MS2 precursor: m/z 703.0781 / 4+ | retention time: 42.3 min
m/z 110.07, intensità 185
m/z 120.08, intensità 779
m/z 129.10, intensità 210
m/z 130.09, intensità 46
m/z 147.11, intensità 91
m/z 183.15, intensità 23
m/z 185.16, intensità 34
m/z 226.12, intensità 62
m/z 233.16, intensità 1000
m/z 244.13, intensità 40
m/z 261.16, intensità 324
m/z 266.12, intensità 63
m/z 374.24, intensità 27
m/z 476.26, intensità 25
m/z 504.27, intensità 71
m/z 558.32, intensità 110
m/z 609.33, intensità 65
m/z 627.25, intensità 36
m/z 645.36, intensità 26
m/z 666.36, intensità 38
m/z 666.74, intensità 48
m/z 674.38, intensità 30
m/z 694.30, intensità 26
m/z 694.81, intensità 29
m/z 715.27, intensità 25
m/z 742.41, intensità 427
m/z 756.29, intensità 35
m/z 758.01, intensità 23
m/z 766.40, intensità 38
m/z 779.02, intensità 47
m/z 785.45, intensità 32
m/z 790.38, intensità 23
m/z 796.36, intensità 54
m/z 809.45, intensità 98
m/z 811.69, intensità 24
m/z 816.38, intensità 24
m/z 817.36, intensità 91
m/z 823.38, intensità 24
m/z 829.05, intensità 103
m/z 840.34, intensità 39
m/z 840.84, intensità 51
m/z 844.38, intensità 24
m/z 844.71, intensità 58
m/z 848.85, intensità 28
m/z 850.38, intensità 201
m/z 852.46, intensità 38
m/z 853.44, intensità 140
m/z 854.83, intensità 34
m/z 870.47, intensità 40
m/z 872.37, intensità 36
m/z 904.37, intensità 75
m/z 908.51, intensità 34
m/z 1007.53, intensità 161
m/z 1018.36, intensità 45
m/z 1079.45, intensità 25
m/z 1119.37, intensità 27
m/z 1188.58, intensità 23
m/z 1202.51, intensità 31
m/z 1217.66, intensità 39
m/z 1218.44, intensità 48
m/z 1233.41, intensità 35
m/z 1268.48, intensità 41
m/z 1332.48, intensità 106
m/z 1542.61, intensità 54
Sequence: FIVDGW[Dioxidation]HEM[Oxidation]DAENPLHQPSPSLNK
Match probability: 0.75
Explained peaks:
ion	m/z
y1	147.11
y3	374.24
y5	558.32
y6	645.36
y7	742.41
y8	870.47
y9	1007.53
y9^2	504.27
y11	1217.66
y11^2	609.33
y12^2	666.36
y14^2	766.40
y20^3	779.02
y21^3	817.36
b2	261.16
b22^3	850.38
y1-18	129.10
y1-17	130.09
y2-17	244.13
y8-18	852.46
y8-17	853.44
a2	233.16
int QP	226.12
int HQ	266.12
int PLHQ	476.26
imm(H)	110.07
imm(F)	120.08

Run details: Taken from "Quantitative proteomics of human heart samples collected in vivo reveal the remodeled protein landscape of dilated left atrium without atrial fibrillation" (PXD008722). Species of origin: Homo sapiens. Experimental condition: material: right atrium biopsy; clinical group: mitral valve regurgitation; fraction: 9. The proteins were cleaved with trypsin. Instrument = Q Exactive; fragmentation = HCD.